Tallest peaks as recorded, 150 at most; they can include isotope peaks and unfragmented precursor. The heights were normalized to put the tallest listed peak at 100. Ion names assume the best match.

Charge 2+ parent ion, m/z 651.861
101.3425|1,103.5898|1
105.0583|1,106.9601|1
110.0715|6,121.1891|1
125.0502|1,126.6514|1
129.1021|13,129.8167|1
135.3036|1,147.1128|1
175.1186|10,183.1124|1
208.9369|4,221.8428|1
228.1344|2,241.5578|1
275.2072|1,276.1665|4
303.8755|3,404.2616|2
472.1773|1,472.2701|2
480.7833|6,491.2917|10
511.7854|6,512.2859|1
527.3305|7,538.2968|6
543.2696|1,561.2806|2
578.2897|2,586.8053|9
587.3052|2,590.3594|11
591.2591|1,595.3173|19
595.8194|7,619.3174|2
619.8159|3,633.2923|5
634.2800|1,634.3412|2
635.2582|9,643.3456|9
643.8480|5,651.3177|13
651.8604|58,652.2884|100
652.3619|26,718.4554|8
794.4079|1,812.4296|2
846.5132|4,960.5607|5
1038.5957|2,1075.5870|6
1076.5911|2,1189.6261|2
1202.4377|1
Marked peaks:
y1 175.12
y2 276.17
y3 404.26
y4 491.29
y5 590.36
y6 718.46
y7 846.51
y8 960.56
y8^2 480.78
y9 1075.59
y9^2 538.30
y10 1189.63
y10^2 595.32
b2 228.13
b7 812.43
y8-NH3^2 472.27
y10-NH3^2 586.81
b7-H2O 794.41
parent-NH3^2 643.35
parent^2 651.86
internal NDNQ 472.18
y10-NH3^2 iso1 587.31
y10^2 iso1 595.82
parent-NH3^2 iso1 643.85
parent^2 iso1 652.36
y9 iso1 1076.59
Likeliest peptide: INDNQKVSKTR
Reliability: 99%
Mods: none; Chemical formula: C53H95N19O19

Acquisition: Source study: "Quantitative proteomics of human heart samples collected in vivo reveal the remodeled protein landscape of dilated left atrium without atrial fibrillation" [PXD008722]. Sample organism: Homo sapiens. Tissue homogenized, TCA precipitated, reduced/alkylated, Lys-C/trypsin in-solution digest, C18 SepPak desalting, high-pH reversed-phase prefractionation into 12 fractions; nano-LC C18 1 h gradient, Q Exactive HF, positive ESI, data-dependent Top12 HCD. Sample details: material: right atrium biopsy; clinical group: mitral valve regurgitation; fraction: 8. The protease used was trypsin. Fragmentation method: HCD.